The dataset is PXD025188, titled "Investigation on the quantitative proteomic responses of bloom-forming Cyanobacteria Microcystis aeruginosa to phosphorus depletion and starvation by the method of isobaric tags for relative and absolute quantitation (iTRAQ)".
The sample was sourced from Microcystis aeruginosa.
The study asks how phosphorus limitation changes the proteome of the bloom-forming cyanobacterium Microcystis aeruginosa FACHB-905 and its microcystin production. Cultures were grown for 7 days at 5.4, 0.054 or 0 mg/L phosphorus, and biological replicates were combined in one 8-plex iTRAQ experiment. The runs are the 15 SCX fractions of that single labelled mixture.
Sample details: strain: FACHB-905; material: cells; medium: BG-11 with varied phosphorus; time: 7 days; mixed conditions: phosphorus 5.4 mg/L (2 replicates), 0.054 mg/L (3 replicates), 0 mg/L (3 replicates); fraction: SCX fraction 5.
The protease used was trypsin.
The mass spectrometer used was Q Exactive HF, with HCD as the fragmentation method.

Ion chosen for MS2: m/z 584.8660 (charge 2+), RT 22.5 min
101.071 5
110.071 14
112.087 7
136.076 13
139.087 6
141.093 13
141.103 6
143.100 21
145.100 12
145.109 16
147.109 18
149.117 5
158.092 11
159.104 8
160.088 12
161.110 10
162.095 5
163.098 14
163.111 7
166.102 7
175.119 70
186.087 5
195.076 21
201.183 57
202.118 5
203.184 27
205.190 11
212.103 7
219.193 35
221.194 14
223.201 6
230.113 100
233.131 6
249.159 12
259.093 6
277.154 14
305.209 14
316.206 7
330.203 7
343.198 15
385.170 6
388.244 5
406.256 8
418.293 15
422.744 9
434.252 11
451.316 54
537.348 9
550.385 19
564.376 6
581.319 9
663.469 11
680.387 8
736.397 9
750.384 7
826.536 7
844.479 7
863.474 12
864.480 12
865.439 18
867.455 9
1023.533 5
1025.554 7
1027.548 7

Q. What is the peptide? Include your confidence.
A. TQIYLVK(+304.21) 0.98

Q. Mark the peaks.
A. 101.071 [imm. Q], 136.076 [imm. Y], 202.118 [a2+], 212.103 [b2-H2O+], 230.113 [b2+], 343.198 [b3+], 451.316 [y1+], 550.385 [y2+], 663.469 [y3+], 826.536 [y4+]